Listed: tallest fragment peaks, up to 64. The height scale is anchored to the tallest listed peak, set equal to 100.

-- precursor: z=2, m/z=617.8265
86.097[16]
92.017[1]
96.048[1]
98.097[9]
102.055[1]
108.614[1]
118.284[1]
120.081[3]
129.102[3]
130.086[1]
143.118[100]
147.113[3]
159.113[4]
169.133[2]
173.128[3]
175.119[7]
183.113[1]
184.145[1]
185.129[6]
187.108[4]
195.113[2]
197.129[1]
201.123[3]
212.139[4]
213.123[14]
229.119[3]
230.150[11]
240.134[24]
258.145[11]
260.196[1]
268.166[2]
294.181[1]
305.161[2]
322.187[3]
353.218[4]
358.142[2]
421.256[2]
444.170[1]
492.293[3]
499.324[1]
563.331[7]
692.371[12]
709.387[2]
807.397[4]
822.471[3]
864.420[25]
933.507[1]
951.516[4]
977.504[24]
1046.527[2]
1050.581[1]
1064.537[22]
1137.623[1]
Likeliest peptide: (+57.02)-ISLGDEAAVFR
Estimated confidence: 0.85
Next best: something else, probability 0.15
Modifications: carbamidomethylation on the N-terminus | Calculated mass: 1233.6354 Da | Error: +2.5 ppm | Bonds covered: 10 of 10 | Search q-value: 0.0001
Marked peaks: 86.097 is L/I immonium, 102.055 is E immonium, 120.081 is F immonium, 143.118 is a1, 173.128 is int SL-CO, 175.119 is y1, 183.113 is int SL-H2O, 201.123 is int SL, 230.150 is a2, 240.134 is b2-H2O, 258.145 is b2, 305.161 is y2-NH3, 322.187 is y2, 353.218 is b3-H2O, 421.256 is y3, 492.293 is y4, 563.331 is y5, 692.371 is y6, 807.397 is y7, 864.420 is y8, 977.504 is y9, 1046.527 is y10-H2O, 1064.537 is y10

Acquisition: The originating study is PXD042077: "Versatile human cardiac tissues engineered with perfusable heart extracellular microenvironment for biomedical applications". Species: Sus scrofa domesticus. Decellularized porcine heart extracellular matrix (HEM) hydrogel, used as a scaffold for engineered human cardiac tissues, was profiled by bottom-up proteomics. The design tests reproducibility across production batches from one donor (A#1–A#3) and across different donor hearts (A, B, C). Recorded for this sample: material: decellularized heart extracellular matrix hydrogel. Enzyme: trypsin. Recorded with HCD fragmentation (instrument: Q Exactive HF).